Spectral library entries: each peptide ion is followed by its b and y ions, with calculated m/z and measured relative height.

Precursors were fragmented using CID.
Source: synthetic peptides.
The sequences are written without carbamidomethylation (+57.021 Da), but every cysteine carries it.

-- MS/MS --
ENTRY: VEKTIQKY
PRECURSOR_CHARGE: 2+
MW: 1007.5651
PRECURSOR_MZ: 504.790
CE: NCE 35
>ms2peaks
(182.0812;0.18) = y1,
(229.1183;0.40) = b2,
(229.6341;0.04) = b4^2,
(286.1761;0.03) = b5^2,
(310.1761;0.43) = y2,
(350.2054;0.02) = b6^2,
(357.2133;0.12) = b3,
(390.7343;0.97) = y6^2,
(414.2529;0.52) = b7^2,
(438.2347;0.15) = y3,
(455.2556;0.46) = y7^2,
(458.2609;0.18) = b4,
(551.3188;0.23) = y4,
(571.3450;0.20) = b5,
(652.3665;0.82) = y5,
(699.4036;0.61) = b6,
(780.4614;1.00) = y6,
(827.4985;0.29) = b7,
(909.5040;0.11) = y7

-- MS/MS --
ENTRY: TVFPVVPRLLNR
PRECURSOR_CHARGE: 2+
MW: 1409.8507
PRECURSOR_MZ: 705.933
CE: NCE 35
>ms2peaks
(201.1234;0.01) = b2,
(289.1619;0.01) = y2,
(348.1918;0.04) = b3,
(384.7456;0.06) = y6^2,
(402.2459;0.04) = y3,
(434.2798;0.07) = y7^2,
(445.2445;0.03) = b4,
(515.3300;0.10) = y4,
(532.3404;1.00) = y9^2,
(544.3130;0.03) = b5,
(561.8553;0.03) = b10^2,
(605.8746;1.00) = y10^2,
(643.3813;0.04) = b6,
(655.4088;0.07) = y11^2,
(671.4311;0.03) = y5,
(768.4839;0.14) = y6,
(867.5523;0.04) = y7,
(896.5353;0.03) = b8,
(966.6207;0.04) = y8,
(1009.6193;0.03) = b9,
(1063.6735;0.19) = y9,
(1122.7034;0.04) = b10,
(1210.7419;0.03) = y10,
(1236.7463;0.25) = b11

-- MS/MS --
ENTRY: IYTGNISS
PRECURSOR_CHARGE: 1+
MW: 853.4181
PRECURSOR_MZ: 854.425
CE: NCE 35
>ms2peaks
(378.2024;0.01) = b3,
(420.2089;0.02) = y4,
(477.2303;0.04) = y5,
(549.2667;0.19) = b5,
(578.2780;0.38) = y6,
(662.3508;1.00) = b6,
(741.3414;0.03) = y7,
(749.3828;0.29) = b7

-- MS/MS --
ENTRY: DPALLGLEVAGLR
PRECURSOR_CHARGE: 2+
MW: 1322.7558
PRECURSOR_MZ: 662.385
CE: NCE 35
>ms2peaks
(213.0870;0.03) = b2,
(284.1241;0.16) = b3,
(288.2030;0.04) = y2,
(345.2245;0.33) = y3,
(379.2320;0.01) = y7^2,
(397.2082;0.31) = b4,
(416.2616;0.21) = y4,
(510.2922;0.63) = b5,
(515.3300;0.18) = y5,
(556.3453;0.01) = y11^2,
(567.3137;0.13) = b6,
(604.8717;0.03) = y12^2,
(644.3726;0.27) = y6,
(680.3978;0.20) = b7,
(757.4567;0.15) = y7,
(809.4404;0.15) = b8,
(814.4781;1.00) = y8,
(908.5088;0.19) = b9,
(927.5622;0.57) = y9,
(979.5459;0.43) = b10,
(1036.5674;0.08) = b11,
(1040.6462;0.07) = y10,
(1149.6514;0.09) = b12

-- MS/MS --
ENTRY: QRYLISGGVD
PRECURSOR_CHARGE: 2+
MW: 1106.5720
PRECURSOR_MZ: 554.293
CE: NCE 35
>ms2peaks
(233.1132;0.06) = y2,
(285.1670;0.06) = b2,
(290.1347;0.03) = y3,
(347.1561;0.09) = y4,
(381.2189;0.03) = b6^2,
(409.7296;0.02) = b7^2,
(434.1881;0.45) = y5,
(438.2403;0.22) = b8^2,
(448.2303;0.05) = b3,
(487.7745;1.00) = b9^2,
(490.2640;0.05) = y9^2,
(547.2722;0.11) = y6,
(561.3143;0.08) = b4,
(660.3563;0.02) = y7,
(674.3984;0.59) = b5,
(761.4304;0.15) = b6,
(818.4519;0.06) = b7,
(823.4196;0.08) = y8,
(875.4734;0.28) = b8,
(974.5418;0.03) = b9

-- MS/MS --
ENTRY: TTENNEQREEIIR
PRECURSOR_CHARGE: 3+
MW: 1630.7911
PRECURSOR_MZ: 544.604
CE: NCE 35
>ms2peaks
(175.1190;0.03) = y1,
(203.1026;0.05) = b2,
(401.2871;0.02) = y3,
(408.2403;0.04) = y6^2,
(472.2696;0.10) = y7^2,
(530.3297;0.02) = y4,
(536.7909;0.03) = y8^2,
(593.8124;0.05) = y9^2,
(616.2629;0.01) = b10^2,
(650.8339;0.21) = y10^2,
(659.3723;0.02) = y5,
(672.8049;0.01) = b11^2,
(715.3552;1.00) = y11^2,
(765.8790;0.09) = y12^2

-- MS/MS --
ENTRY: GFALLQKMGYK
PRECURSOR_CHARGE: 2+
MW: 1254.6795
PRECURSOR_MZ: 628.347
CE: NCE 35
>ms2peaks
(205.0972;0.19) = b2,
(276.1343;0.48) = b3,
(310.1761;0.06) = y2,
(313.6702;0.02) = y5^2,
(367.1976;0.18) = y3,
(389.2183;0.28) = b4,
(434.2415;0.09) = y7^2,
(445.2519;0.02) = b8^2,
(473.7626;0.01) = b9^2,
(490.7835;0.41) = y8^2,
(498.2381;0.36) = y4,
(502.3024;0.24) = b5,
(526.3021;0.74) = y9^2,
(555.2943;0.03) = b10^2,
(599.8363;0.62) = y10^2,
(754.3916;0.74) = y6,
(758.4559;0.05) = b7,
(867.4757;1.00) = y7,
(889.4964;0.18) = b8,
(946.5179;0.10) = b9,
(980.5598;0.28) = y8,
(1051.5969;0.16) = y9,
(1109.5812;0.20) = b10

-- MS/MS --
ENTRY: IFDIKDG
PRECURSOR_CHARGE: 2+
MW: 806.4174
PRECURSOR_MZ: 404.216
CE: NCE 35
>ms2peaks
(261.1598;0.37) = b2,
(319.1612;0.03) = y3,
(366.7000;0.01) = b6^2,
(376.1867;0.06) = b3,
(432.2453;0.08) = y4,
(489.2708;0.01) = b4,
(547.2722;1.00) = y5,
(694.3406;0.18) = y6

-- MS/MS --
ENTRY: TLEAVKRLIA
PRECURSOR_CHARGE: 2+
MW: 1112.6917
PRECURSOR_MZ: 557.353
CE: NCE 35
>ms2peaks
(203.1390;0.03) = y2,
(215.1390;0.32) = b2,
(300.7132;0.06) = y5^2,
(316.2231;0.06) = y3,
(321.6947;0.01) = b6^2,
(344.1816;0.19) = b3,
(350.2474;0.05) = y6^2,
(385.7660;0.21) = y7^2,
(399.7452;0.11) = b7^2,
(415.2187;0.31) = b4,
(450.2873;1.00) = y8^2,
(456.2873;0.24) = b8^2,
(472.3242;0.79) = y4,
(506.8293;0.31) = y9^2,
(512.8293;0.71) = b9^2,
(514.2871;0.54) = b5,
(600.4191;0.74) = y5,
(642.3821;0.04) = b6,
(699.4875;0.73) = y6,
(770.5247;0.74) = y7,
(798.4832;0.12) = b7,
(899.5673;0.75) = y8,
(911.5673;0.10) = b8

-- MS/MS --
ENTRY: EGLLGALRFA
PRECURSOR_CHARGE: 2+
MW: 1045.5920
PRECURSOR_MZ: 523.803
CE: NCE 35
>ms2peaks
(187.0713;0.03) = b2,
(237.1234;0.19) = y2,
(300.1554;0.20) = b3,
(374.2292;0.09) = y7^2,
(393.2245;0.31) = y3,
(405.7452;0.07) = b8^2,
(413.2395;0.16) = b4,
(430.7713;0.04) = y8^2,
(459.2820;0.09) = y9^2,
(470.2609;0.16) = b5,
(479.2794;0.30) = b9^2,
(506.3085;0.61) = y4,
(541.2980;0.06) = b6,
(577.3456;0.22) = y5,
(634.3671;1.00) = y6,
(654.3821;0.08) = b7,
(747.4512;0.30) = y7,
(810.4832;0.24) = b8,
(860.5353;0.02) = y8

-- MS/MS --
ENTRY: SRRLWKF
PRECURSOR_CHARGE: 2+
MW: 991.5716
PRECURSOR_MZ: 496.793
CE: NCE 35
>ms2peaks
(166.0863;0.56) = y1,
(244.1404;0.15) = b2,
(257.1664;0.05) = b4^2,
(294.1812;0.21) = y2,
(297.1759;0.07) = y4^2,
(350.2061;0.16) = b5^2,
(375.2265;0.18) = y5^2,
(400.2415;0.15) = b3,
(414.2536;1.00) = b6^2,
(453.2770;0.23) = y6^2,
(480.2605;0.21) = y3,
(513.3256;0.02) = b4,
(593.3446;0.02) = y4,
(699.4049;0.23) = b5,
(749.4457;0.31) = y5,
(827.4999;0.25) = b6

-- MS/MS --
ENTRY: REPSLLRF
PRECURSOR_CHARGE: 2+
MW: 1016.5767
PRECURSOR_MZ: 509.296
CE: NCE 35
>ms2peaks
(166.0863;0.11) = y1,
(286.1510;0.33) = b2,
(366.7238;0.11) = y6^2,
(426.7561;1.00) = b7^2,
(470.2358;0.06) = b4,
(583.3198;0.39) = b5,
(696.4039;0.50) = b6,
(732.4403;0.94) = y6,
(852.5050;0.11) = b7,
(861.4828;0.22) = y7

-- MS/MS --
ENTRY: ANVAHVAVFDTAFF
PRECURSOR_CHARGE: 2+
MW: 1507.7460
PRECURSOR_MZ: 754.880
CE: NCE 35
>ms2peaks
(313.1547;0.24) = y2,
(332.1823;0.01) = b7^2,
(384.1918;0.02) = y3,
(455.2507;0.05) = b9^2,
(485.2395;0.03) = y4,
(563.2880;0.07) = b11^2,
(577.2875;0.02) = y10^2,
(592.3202;0.05) = b6,
(598.8066;0.56) = b12^2,
(600.2664;0.10) = y5,
(612.8060;0.01) = y11^2,
(662.3402;0.01) = y12^2,
(663.3573;0.65) = b7,
(672.3408;1.00) = b13^2,
(719.3617;0.02) = y13^2,
(747.3348;0.07) = y6,
(762.4257;0.15) = b8,
(846.4033;0.07) = y7,
(909.4941;0.25) = b9,
(1024.5210;0.13) = b10,
(1125.5687;0.08) = b11,
(1153.5676;0.03) = y10,
(1196.6058;0.50) = b12,
(1224.6047;0.02) = y11